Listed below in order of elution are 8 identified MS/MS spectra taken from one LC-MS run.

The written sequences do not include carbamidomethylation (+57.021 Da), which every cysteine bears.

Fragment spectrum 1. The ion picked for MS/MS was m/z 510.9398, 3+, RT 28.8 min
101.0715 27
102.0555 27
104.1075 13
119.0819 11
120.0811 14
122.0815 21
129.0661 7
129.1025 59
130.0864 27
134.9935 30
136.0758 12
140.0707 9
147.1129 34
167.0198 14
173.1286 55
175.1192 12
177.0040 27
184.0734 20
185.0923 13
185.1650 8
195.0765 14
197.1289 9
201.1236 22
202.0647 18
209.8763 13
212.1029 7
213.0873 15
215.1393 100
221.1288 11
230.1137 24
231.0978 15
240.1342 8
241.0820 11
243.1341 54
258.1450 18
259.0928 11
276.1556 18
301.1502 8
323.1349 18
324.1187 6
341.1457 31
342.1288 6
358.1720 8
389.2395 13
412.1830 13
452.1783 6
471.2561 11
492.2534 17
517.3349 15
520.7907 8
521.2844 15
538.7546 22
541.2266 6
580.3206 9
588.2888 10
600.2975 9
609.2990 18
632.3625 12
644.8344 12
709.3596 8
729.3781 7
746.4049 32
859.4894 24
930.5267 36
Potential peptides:
1) LEETQALNDKLEK | 99%
Molecular formula: C65H111N17O25; Calculated monoisotopic mass: 1529.7937 Da; Cleavages seen: 11 of 12; Measured neutral mass: 1529.798 Da; Order not fixed by the main ion series: T4-Q5
Explained peaks:
101.0715 27 imm(Q)
102.0555 27 imm(E)
104.1075 13 unknown
119.0819 11 unknown
120.0811 14 unknown
122.0815 21 unknown
129.0661 7 unknown
129.1025 59 y1-H2O
130.0864 27 y1-NH3
134.9935 30 unknown
136.0758 12 unknown
140.0707 9 unknown
147.1129 34 y1
167.0198 14 unknown
173.1286 55 unknown
175.1192 12 unknown
177.0040 27 unknown
184.0734 20 unknown
185.0923 13 unknown
185.1650 8 unknown
195.0765 14 unknown
197.1289 9 unknown
201.1236 22 unknown
202.0647 18 unknown
209.8763 13 unknown
212.1029 7 unknown
213.0873 15 unknown
215.1393 100 a2
221.1288 11 unknown
230.1137 24 unknown
231.0978 15 unknown
240.1342 8 unknown
241.0820 11 unknown
243.1341 54 b2
258.1450 18 y2-H2O
259.0928 11 unknown
276.1556 18 y2
301.1502 8 TQA internal
323.1349 18 unknown
324.1187 6 unknown
341.1457 31 unknown
342.1288 6 unknown
358.1720 8 NDK internal
389.2395 13 y3
412.1830 13 unknown
452.1783 6 unknown
471.2561 11 LNDK internal
492.2534 17 unknown
517.3349 15 y4
520.7907 8 y9-H2O^2
521.2844 15 y9-NH3^2
538.7546 22 unknown
541.2266 6 unknown
580.3206 9 y10^2
588.2888 10 unknown
600.2975 9 unknown
609.2990 18 unknown
632.3625 12 y5
644.8344 12 unknown
709.3596 8 y12^2
729.3781 7 y6-NH3
746.4049 32 y6
859.4894 24 y7
930.5267 36 y8

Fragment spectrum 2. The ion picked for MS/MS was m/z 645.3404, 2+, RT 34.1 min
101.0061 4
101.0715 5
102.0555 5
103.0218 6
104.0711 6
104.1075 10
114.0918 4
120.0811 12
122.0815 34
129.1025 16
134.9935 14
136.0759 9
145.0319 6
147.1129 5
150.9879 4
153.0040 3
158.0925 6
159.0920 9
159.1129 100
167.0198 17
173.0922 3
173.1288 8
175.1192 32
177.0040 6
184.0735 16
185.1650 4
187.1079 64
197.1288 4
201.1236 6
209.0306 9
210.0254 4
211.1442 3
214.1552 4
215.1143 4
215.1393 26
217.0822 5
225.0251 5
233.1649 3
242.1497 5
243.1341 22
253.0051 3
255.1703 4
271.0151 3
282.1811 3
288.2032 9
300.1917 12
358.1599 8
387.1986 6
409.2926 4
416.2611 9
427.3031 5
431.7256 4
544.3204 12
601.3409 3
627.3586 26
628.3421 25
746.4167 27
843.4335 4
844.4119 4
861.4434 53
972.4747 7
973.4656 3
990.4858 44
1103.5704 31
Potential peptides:
1) SVLEDTTQQLR | 99%
Molecular formula: C53H92N16O21; Calculated monoisotopic mass: 1288.6623 Da; Cleavages seen: 8 of 10; Measured neutral mass: 1288.666 Da; Order not fixed by the main ion series: S1-V2
Explained peaks:
101.0061 4 unknown
101.0715 5 imm(Q)
102.0555 5 imm(E)
103.0218 6 unknown
104.0711 6 unknown
104.1075 10 unknown
114.0918 4 unknown
120.0811 12 unknown
122.0815 34 unknown
129.1025 16 unknown
134.9935 14 unknown
136.0759 9 unknown
145.0319 6 unknown
147.1129 5 unknown
150.9879 4 unknown
153.0040 3 unknown
158.0925 6 y1-NH3
159.0920 9 unknown
159.1129 100 a2
167.0198 17 unknown
173.0922 3 unknown
173.1288 8 unknown
175.1192 32 y1
177.0040 6 unknown
184.0735 16 unknown
185.1650 4 unknown
187.1079 64 b2
197.1288 4 unknown
201.1236 6 unknown
209.0306 9 unknown
210.0254 4 unknown
211.1442 3 unknown
214.1552 4 QL-CO internal
215.1143 4 unknown
215.1393 26 LE-CO internal
217.0822 5 DT internal
225.0251 5 unknown
233.1649 3 unknown
242.1497 5 QL internal
243.1341 22 LE internal
253.0051 3 unknown
255.1703 4 unknown
271.0151 3 unknown
282.1811 3 b3-H2O
288.2032 9 y2
300.1917 12 b3
358.1599 8 LED internal
387.1986 6 unknown
409.2926 4 unknown
416.2611 9 y3
427.3031 5 unknown
431.7256 4 unknown
544.3204 12 y4
601.3409 3 unknown
627.3586 26 y5-H2O
628.3421 25 y5-NH3
746.4167 27 y6
843.4335 4 y7-H2O
844.4119 4 y7-NH3
861.4434 53 y7
972.4747 7 y8-H2O
973.4656 3 y8-NH3
990.4858 44 y8
1103.5704 31 y9

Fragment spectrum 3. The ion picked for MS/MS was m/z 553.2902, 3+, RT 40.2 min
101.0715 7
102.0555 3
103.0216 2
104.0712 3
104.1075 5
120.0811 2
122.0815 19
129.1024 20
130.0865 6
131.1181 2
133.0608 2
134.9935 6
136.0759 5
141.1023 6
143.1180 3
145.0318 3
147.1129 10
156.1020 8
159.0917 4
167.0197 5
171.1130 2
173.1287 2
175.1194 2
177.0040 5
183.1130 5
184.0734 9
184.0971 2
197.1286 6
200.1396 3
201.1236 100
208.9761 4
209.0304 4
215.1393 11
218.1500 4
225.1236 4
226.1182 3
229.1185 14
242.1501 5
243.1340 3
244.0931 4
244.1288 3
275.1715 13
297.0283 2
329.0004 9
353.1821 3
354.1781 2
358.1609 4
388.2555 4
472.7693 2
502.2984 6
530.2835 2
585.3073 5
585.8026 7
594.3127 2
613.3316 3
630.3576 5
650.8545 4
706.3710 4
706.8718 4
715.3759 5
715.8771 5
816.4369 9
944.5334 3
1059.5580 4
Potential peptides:
1) DIELQDKWQNIGAK | 99%
Molecular formula: C73H116N20O24; Calculated monoisotopic mass: 1656.8471 Da; Cleavages seen: 12 of 13; Measured neutral mass: 1656.849 Da; Order not fixed by the main ion series: D1-I2
Explained peaks:
101.0715 7 imm(Q)
102.0555 3 imm(E)
103.0216 2 unknown
104.0712 3 unknown
104.1075 5 unknown
120.0811 2 unknown
122.0815 19 unknown
129.1024 20 y1-H2O
130.0865 6 y1-NH3
131.1181 2 unknown
133.0608 2 unknown
134.9935 6 unknown
136.0759 5 unknown
141.1023 6 unknown
143.1180 3 IG-CO internal
145.0318 3 unknown
147.1129 10 y1
156.1020 8 unknown
159.0917 4 imm(W)
167.0197 5 unknown
171.1130 2 IG internal
173.1287 2 unknown
175.1194 2 unknown
177.0040 5 unknown
183.1130 5 unknown
184.0734 9 unknown
184.0971 2 unknown
197.1286 6 unknown
200.1396 3 y2-H2O
201.1236 100 a2
208.9761 4 unknown
209.0304 4 unknown
215.1393 11 IE-CO internal
218.1500 4 y2
225.1236 4 IE-H2O internal
226.1182 3 unknown
229.1185 14 b2
242.1501 5 LQ internal
243.1340 3 IE internal
244.0931 4 QD internal
244.1288 3 DK internal
275.1715 13 y3
297.0283 2 unknown
329.0004 9 unknown
353.1821 3 unknown
354.1781 2 unknown
358.1609 4 b3
388.2555 4 y4
472.7693 2 y8^2
502.2984 6 y5
530.2835 2 y9^2
585.3073 5 y10-H2O^2
585.8026 7 y10-NH3^2
594.3127 2 y10^2
613.3316 3 y6-NH3
630.3576 5 y6
650.8545 4 y11^2
706.3710 4 y12-H2O^2
706.8718 4 y12-H2O^2 iso1
715.3759 5 y12^2
715.8771 5 y12^2 iso1
816.4369 9 y7
944.5334 3 y8
1059.5580 4 y9

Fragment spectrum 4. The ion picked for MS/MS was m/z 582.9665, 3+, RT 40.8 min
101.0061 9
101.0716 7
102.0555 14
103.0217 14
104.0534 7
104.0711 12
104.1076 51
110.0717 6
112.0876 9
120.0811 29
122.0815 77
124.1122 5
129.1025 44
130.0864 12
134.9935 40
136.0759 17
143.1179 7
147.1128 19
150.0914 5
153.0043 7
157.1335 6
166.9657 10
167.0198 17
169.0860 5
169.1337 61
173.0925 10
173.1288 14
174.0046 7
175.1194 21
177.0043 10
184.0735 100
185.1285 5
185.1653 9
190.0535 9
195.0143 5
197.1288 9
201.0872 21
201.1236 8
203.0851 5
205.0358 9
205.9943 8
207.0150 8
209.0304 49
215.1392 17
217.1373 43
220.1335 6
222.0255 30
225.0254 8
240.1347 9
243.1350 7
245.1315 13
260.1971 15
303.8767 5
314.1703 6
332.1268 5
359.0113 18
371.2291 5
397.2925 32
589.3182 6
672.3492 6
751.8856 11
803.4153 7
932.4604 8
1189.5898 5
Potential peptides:
1) LMAELEKEDVEAELK | 90%
Molecular formula: C75H127N17O28S; Calculated monoisotopic mass: 1745.8757 Da; Cleavages seen: 7 of 14; Measured neutral mass: 1745.878 Da; Order not fixed by the main ion series: L1-M2, A3-L5, E6-K7, D9-V10, E11-E13
Explained peaks:
101.0061 9 unknown
101.0716 7 unknown
102.0555 14 imm(E)
103.0217 14 unknown
104.0534 7 imm(M)
104.0711 12 unknown
104.1076 51 unknown
110.0717 6 unknown
112.0876 9 unknown
120.0811 29 unknown
122.0815 77 unknown
124.1122 5 unknown
129.1025 44 y1-H2O
130.0864 12 y1-NH3
134.9935 40 unknown
136.0759 17 unknown
143.1179 7 unknown
147.1128 19 y1
150.0914 5 unknown
153.0043 7 unknown
157.1335 6 unknown
166.9657 10 unknown
167.0198 17 unknown
169.0860 5 unknown
169.1337 61 unknown
173.0925 10 unknown
173.1288 14 unknown
174.0046 7 unknown
175.1194 21 unknown
177.0043 10 unknown
184.0735 100 unknown
185.1285 5 unknown
185.1653 9 unknown
190.0535 9 unknown
195.0143 5 unknown
197.1288 9 unknown
201.0872 21 unknown
201.1236 8 unknown
203.0851 5 unknown
205.0358 9 unknown
205.9943 8 unknown
207.0150 8 unknown
209.0304 49 unknown
215.1392 17 unknown
217.1373 43 a2
220.1335 6 unknown
222.0255 30 unknown
225.0254 8 unknown
240.1347 9 unknown
243.1350 7 unknown
245.1315 13 b2
260.1971 15 y2
303.8767 5 unknown
314.1703 6 unknown
332.1268 5 unknown
359.0113 18 unknown
371.2291 5 y3-H2O
397.2925 32 unknown
589.3182 6 y5
672.3492 6 unknown
751.8856 11 y13^2
803.4153 7 y7
932.4604 8 y8
1189.5898 5 y10

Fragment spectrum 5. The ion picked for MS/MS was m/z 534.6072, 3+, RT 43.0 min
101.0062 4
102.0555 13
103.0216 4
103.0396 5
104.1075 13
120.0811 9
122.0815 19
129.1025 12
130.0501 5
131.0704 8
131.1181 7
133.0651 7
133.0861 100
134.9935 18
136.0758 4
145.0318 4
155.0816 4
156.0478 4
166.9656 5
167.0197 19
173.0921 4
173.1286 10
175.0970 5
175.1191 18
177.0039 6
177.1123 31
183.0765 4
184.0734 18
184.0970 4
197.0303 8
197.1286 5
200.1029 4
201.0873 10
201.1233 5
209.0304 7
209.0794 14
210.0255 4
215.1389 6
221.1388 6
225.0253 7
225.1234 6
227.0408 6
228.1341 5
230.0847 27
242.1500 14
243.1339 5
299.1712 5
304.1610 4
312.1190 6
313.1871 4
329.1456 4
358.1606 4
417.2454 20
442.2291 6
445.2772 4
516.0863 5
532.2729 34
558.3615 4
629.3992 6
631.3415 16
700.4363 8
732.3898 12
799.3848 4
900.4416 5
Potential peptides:
1) LQAELEDATVDLER | 99%
Molecular formula: C67H112N18O27; Calculated monoisotopic mass: 1600.7944 Da; Cleavages seen: 10 of 13; Measured neutral mass: 1600.800 Da; Order not fixed by the main ion series: L1-Q2, L5-D7
Explained peaks:
101.0062 4 unknown
102.0555 13 imm(E)
103.0216 4 unknown
103.0396 5 unknown
104.1075 13 unknown
120.0811 9 unknown
122.0815 19 unknown
129.1025 12 unknown
130.0501 5 unknown
131.0704 8 unknown
131.1181 7 unknown
133.0651 7 unknown
133.0861 100 unknown
134.9935 18 unknown
136.0758 4 unknown
145.0318 4 unknown
155.0816 4 unknown
156.0478 4 unknown
166.9656 5 unknown
167.0197 19 unknown
173.0921 4 unknown
173.1286 10 unknown
175.0970 5 unknown
175.1191 18 y1
177.0039 6 unknown
177.1123 31 unknown
183.0765 4 unknown
184.0734 18 unknown
184.0970 4 unknown
197.0303 8 unknown
197.1286 5 unknown
200.1029 4 unknown
201.0873 10 unknown
201.1233 5 unknown
209.0304 7 unknown
209.0794 14 unknown
210.0255 4 unknown
215.1389 6 unknown
221.1388 6 unknown
225.0253 7 unknown
225.1234 6 b2-NH3
227.0408 6 unknown
228.1341 5 unknown
230.0847 27 unknown
242.1500 14 b2
243.1339 5 unknown
299.1712 5 unknown
304.1610 4 y2
312.1190 6 unknown
313.1871 4 b3
329.1456 4 QAE internal
358.1606 4 LED internal
417.2454 20 y3
442.2291 6 b4
445.2772 4 unknown
516.0863 5 unknown
532.2729 34 y4
558.3615 4 unknown
629.3992 6 unknown
631.3415 16 y5
700.4363 8 unknown
732.3898 12 y6
799.3848 4 b7
900.4416 5 y8-H2O

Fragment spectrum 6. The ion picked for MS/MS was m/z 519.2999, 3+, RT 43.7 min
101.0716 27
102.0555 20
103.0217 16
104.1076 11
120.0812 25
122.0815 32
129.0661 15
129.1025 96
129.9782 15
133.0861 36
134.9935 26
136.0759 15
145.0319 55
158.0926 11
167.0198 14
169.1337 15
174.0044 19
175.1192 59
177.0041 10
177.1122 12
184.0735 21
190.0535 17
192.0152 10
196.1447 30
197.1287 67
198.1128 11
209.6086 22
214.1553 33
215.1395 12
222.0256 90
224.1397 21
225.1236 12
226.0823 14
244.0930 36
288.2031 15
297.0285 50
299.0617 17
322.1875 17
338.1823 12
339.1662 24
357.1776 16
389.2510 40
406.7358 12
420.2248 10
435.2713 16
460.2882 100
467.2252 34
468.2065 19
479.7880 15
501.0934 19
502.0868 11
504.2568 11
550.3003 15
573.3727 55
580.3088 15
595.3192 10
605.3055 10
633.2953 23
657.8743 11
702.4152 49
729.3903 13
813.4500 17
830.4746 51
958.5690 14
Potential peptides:
1) QLNELKQELATLR | 99%
Molecular formula: C67H118N20O22; Calculated monoisotopic mass: 1554.8730 Da; Cleavages seen: 9 of 12; Measured neutral mass: 1554.878 Da; Order not fixed by the main ion series: Q1-L2, N3-L5
Explained peaks:
101.0716 27 a1
102.0555 20 imm(E)
103.0217 16 unknown
104.1076 11 unknown
120.0812 25 unknown
122.0815 32 unknown
129.0661 15 unknown
129.1025 96 unknown
129.9782 15 unknown
133.0861 36 unknown
134.9935 26 unknown
136.0759 15 unknown
145.0319 55 unknown
158.0926 11 y1-NH3
167.0198 14 unknown
169.1337 15 unknown
174.0044 19 unknown
175.1192 59 y1
177.0041 10 unknown
177.1122 12 unknown
184.0735 21 unknown
190.0535 17 unknown
192.0152 10 unknown
196.1447 30 unknown
197.1287 67 unknown
198.1128 11 unknown
209.6086 22 unknown
214.1553 33 a2
215.1395 12 unknown
222.0256 90 unknown
224.1397 21 b2-H2O
225.1236 12 b2-NH3
226.0823 14 unknown
244.0930 36 unknown
288.2031 15 y2
297.0285 50 unknown
299.0617 17 unknown
322.1875 17 unknown
338.1823 12 b3-H2O
339.1662 24 b3-NH3
357.1776 16 LNE internal
389.2510 40 y3
406.7358 12 y7-H2O^2
420.2248 10 unknown
435.2713 16 unknown
460.2882 100 y4
467.2252 34 b4-H2O
468.2065 19 b4-NH3
479.7880 15 y8^2
501.0934 19 unknown
502.0868 11 unknown
504.2568 11 unknown
550.3003 15 unknown
573.3727 55 y5
580.3088 15 b5-H2O
595.3192 10 unknown
605.3055 10 unknown
633.2953 23 unknown
657.8743 11 y11^2
702.4152 49 y6
729.3903 13 unknown
813.4500 17 y7-NH3
830.4746 51 y7
958.5690 14 y8

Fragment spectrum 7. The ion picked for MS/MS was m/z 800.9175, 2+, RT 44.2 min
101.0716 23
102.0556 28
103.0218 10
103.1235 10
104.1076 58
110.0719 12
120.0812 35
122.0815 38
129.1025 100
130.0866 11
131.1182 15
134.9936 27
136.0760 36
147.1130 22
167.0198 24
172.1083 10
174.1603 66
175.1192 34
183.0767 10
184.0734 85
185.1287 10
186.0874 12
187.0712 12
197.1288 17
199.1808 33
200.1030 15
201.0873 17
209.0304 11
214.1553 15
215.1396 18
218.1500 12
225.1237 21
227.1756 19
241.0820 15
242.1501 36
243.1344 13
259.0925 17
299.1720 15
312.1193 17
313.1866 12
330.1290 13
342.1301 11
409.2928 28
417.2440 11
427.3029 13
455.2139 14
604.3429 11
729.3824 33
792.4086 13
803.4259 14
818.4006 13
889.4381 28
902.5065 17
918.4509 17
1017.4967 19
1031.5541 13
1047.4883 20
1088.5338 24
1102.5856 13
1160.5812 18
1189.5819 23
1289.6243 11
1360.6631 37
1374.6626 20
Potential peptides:
1) ILGQTAQANLEETGR | 99%
Molecular formula: C66H113N21O25; Calculated monoisotopic mass: 1599.8216 Da; Cleavages seen: 7 of 14; Measured neutral mass: 1599.820 Da; Order not fixed by the main ion series: G3-Q4, N9-G14
Explained peaks:
101.0716 23 imm(Q)
102.0556 28 imm(E)
103.0218 10 unknown
103.1235 10 unknown
104.1076 58 unknown
110.0719 12 unknown
120.0812 35 unknown
122.0815 38 unknown
129.1025 100 unknown
130.0866 11 unknown
131.1182 15 unknown
134.9936 27 unknown
136.0760 36 unknown
147.1130 22 unknown
167.0198 24 unknown
172.1083 10 unknown
174.1603 66 unknown
175.1192 34 y1
183.0767 10 unknown
184.0734 85 unknown
185.1287 10 unknown
186.0874 12 unknown
187.0712 12 unknown
197.1288 17 unknown
199.1808 33 a2
200.1030 15 unknown
201.0873 17 unknown
209.0304 11 unknown
214.1553 15 unknown
215.1396 18 unknown
218.1500 12 unknown
225.1237 21 unknown
227.1756 19 b2
241.0820 15 unknown
242.1501 36 unknown
243.1344 13 unknown
259.0925 17 unknown
299.1720 15 unknown
312.1193 17 unknown
313.1866 12 unknown
330.1290 13 unknown
342.1301 11 unknown
409.2928 28 unknown
417.2440 11 unknown
427.3029 13 unknown
455.2139 14 unknown
604.3429 11 unknown
729.3824 33 unknown
792.4086 13 precursor-NH3^2
803.4259 14 unknown
818.4006 13 y7
889.4381 28 y8
902.5065 17 unknown
918.4509 17 unknown
1017.4967 19 y9
1031.5541 13 unknown
1047.4883 20 unknown
1088.5338 24 y10
1102.5856 13 unknown
1160.5812 18 unknown
1189.5819 23 y11
1289.6243 11 unknown
1360.6631 37 unknown
1374.6626 20 y13
Probable second peptide in the scan: QLEEAEAQVSQLTR/2 at m/z 801.41, with b2 242.15, y5 604.34, y8 902.51, y9 1031.55, y10 1102.59, y12 1360.66

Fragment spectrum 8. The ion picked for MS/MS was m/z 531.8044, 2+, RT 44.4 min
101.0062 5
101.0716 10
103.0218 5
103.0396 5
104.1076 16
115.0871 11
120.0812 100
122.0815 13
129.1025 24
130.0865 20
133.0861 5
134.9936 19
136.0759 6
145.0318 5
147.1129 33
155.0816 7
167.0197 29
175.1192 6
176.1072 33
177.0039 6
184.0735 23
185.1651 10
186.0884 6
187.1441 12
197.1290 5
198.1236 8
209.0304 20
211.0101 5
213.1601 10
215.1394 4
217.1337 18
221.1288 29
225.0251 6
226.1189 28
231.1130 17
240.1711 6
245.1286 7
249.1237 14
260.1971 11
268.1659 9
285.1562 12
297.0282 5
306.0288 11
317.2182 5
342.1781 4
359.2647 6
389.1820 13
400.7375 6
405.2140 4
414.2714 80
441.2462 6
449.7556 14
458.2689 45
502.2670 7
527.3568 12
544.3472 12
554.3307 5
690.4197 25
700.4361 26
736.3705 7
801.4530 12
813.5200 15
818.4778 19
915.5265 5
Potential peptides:
1) FPQYLPGIK | 99%
Molecular formula: C53H79N11O12; Calculated monoisotopic mass: 1061.5910 Da; Cleavages seen: 8 of 8; Measured neutral mass: 1061.594 Da; Order not fixed by the main ion series: none
Explained peaks:
101.0062 5 unknown
101.0716 10 imm(Q)
103.0218 5 unknown
103.0396 5 unknown
104.1076 16 unknown
115.0871 11 unknown
120.0812 100 imm(F)
122.0815 13 unknown
129.1025 24 y1-H2O
130.0865 20 y1-NH3
133.0861 5 unknown
134.9936 19 unknown
136.0759 6 imm(Y)
145.0318 5 unknown
147.1129 33 y1
155.0816 7 PG internal
167.0197 29 unknown
175.1192 6 unknown
176.1072 33 unknown
177.0039 6 unknown
184.0735 23 unknown
185.1651 10 unknown
186.0884 6 unknown
187.1441 12 unknown
197.1290 5 unknown
198.1236 8 PQ-CO internal
209.0304 20 unknown
211.0101 5 unknown
213.1601 10 unknown
215.1394 4 unknown
217.1337 18 a2
221.1288 29 unknown
225.0251 6 unknown
226.1189 28 PQ internal
231.1130 17 unknown
240.1711 6 unknown
245.1286 7 b2
249.1237 14 unknown
260.1971 11 y2
268.1659 9 LPG internal
285.1562 12 unknown
297.0282 5 unknown
306.0288 11 unknown
317.2182 5 y3
342.1781 4 unknown
359.2647 6 unknown
389.1820 13 PQY internal
400.7375 6 unknown
405.2140 4 QYL internal
414.2714 80 y4
441.2462 6 unknown
449.7556 14 y8-NH3^2
458.2689 45 y8^2
502.2670 7 PQYL internal
527.3568 12 y5
544.3472 12 unknown
554.3307 5 unknown
690.4197 25 y6
700.4361 26 unknown
736.3705 7 unknown
801.4530 12 y7-NH3
813.5200 15 unknown
818.4778 19 y7
915.5265 5 y8

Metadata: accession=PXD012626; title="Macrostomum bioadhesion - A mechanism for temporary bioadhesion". This one is from Macrostomum lignano. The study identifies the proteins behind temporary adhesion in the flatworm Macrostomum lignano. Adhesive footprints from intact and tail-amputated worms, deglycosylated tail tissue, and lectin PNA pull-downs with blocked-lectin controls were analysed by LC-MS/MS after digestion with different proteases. Sample conditions: strain: DV1. The peptides result from digestion with trypsin. The spectra come from Q Exactive, and fragmentation was by HCD.